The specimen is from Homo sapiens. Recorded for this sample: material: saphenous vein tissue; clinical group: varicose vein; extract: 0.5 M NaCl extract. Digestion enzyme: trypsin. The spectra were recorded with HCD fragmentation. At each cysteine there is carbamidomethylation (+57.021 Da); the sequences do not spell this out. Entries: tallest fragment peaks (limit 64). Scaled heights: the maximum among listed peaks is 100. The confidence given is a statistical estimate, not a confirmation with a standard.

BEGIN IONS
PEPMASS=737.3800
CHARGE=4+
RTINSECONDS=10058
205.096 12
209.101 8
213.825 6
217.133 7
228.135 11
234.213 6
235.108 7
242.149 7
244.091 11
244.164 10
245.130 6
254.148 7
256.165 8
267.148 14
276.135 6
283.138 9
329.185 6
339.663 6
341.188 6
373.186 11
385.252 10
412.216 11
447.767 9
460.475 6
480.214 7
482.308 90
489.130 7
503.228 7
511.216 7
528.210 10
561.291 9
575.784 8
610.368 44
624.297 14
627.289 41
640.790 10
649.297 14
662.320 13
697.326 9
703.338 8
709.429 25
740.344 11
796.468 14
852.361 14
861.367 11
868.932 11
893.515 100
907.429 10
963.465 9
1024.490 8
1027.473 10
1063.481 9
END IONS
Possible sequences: {"FGGEHVPNSPFQVTALAGDQPSVQPPLR as its M+1 isotope": 0.90}
Modifications: none
Elemental formula: C132H201N37O40
Bonds covered: 10 of 27
From protein: Filamin-A (FLNA, P21333)
Position in protein: 1726-1753
Species: Homo sapiens
Precursor neutral mass: 2945.491 Da (M+1 peak)
Residues whose order the peaks leave open: F1-G2, G3-H5, P7-Q12, V13-Q20, P26-R28
Annotated peaks: 385.252 [y3], 482.308 [y4], 610.368 [y5], 709.429 [y6], 796.468 [y7], 893.515 [y8], 205.096 [b2], 528.210 [b5], 627.289 [b6], 649.297 [b12++], 503.228 [b10-NH3++], 640.790 [b12-NH3++], 740.344 [b14-H2O++], 228.135 [internal-QV], 242.149 [internal-LAG], 244.091 [internal-DQ], 256.165 [internal-ALA], 276.135 [internal-FQ], 373.186 [internal-PFQ], 412.216 [internal-QPSV]